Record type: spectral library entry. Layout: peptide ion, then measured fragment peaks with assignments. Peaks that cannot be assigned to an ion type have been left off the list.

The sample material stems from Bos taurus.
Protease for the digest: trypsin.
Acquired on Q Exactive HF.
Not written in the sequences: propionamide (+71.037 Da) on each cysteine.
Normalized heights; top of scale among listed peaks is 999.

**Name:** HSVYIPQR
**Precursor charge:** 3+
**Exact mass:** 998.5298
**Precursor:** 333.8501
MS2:
70.066 <219> = imm(P)
72.081 <96> = imm(V)
84.045 <54> = imm(Q-NH3)
86.097 <999> = imm(L/I)
110.071 <194> = imm(H)
136.076 <181> = imm(Y)
175.119 <159> = y1
200.618 <176> = y3^2+
225.097 <66> = b2
303.174 <62> = y2
324.165 <130> = b3
400.230 <356> = y3
469.214 <33> = b4-H2O
487.230 <210> = b4
Match probability: 99%

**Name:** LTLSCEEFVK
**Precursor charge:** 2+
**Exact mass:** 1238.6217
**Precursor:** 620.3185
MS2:
86.097 <999> = imm(L/I)
120.081 <96> = imm(F)
129.102 <164> = y1-H2O
130.086 <76> = y1-NH3
147.113 <95> = y1
173.128 <75> = int(LS-CO)
187.144 <332> = a2
197.127 <152> = b2-H2O
201.123 <130> = int(LS)
215.139 <296> = b2
246.181 <53> = y2
310.211 <59> = b3-H2O
522.291 <47> = y4
651.333 <40> = y5
825.378 <117> = y6
912.407 <286> = y7
1025.490 <183> = y8
1126.532 <36> = y9
1127.544 <42> = y9 13C
Match probability: 99%